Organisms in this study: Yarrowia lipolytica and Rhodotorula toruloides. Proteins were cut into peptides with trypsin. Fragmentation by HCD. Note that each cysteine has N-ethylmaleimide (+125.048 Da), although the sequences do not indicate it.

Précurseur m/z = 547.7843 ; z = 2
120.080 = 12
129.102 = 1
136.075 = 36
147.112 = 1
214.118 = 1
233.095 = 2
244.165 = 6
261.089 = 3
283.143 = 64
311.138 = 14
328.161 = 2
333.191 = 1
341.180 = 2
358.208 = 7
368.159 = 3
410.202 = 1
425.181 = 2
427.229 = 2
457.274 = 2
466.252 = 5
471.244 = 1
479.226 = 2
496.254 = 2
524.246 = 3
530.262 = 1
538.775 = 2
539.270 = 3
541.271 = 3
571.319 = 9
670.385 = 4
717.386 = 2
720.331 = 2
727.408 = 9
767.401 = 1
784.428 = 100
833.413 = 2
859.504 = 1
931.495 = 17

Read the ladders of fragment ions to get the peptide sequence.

Precursor (2+) at m/z 547.7843: neutral mass 1093.554 Da.

Beginning at water plus a proton (19.018), read the y ions from the C-terminus:
y1 147.112: +128.094 = K
y2 244.165: +97.053 = P
y3 358.208: +114.043 = N
y4 457.274: +99.066 = V
y5 571.319: +114.045 = N
y6 670.385: +99.066 = V
y7 727.408: +57.023 = G
y8 784.428: +57.020 = G
y9 931.495: +147.067 = F
MH+ exceeds the last y ion by 163.07, corresponding to Y

The b ladder begins at 1.007 (a proton) and is read from the N-terminus:
b2 311.138: +310.131 = a mass that would fit F + Y
b3 368.159: +57.021 = G
b4 425.181: +57.022 = G
b5 524.246: +99.065 = V

The spectrum is assigned to YFGGVNVNPK, calculated mass 1093.556 Da.

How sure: 0.99
Interpreted peaks:
  120.08 imm. F
  129.10 y1-H2O
  136.08 imm. Y
  147.11 y1
  214.12 internal VN
  244.17 y2
  283.14 a2
  311.14 b2
  328.16 internal NVN
  341.18 y3-NH3
  358.21 y3
  368.16 b3
  425.18 b4
  427.23 internal VNVN
  457.27 y4
  466.25 y9²⁺
  496.25 a5
  524.25 b5
  538.78 p-H2O²⁺
  539.27 p-NH3²⁺
  571.32 y5
  670.39 y6
  720.33 b7-NH3
  727.41 y7
  767.40 y8-NH3
  784.43 y8
  931.50 y9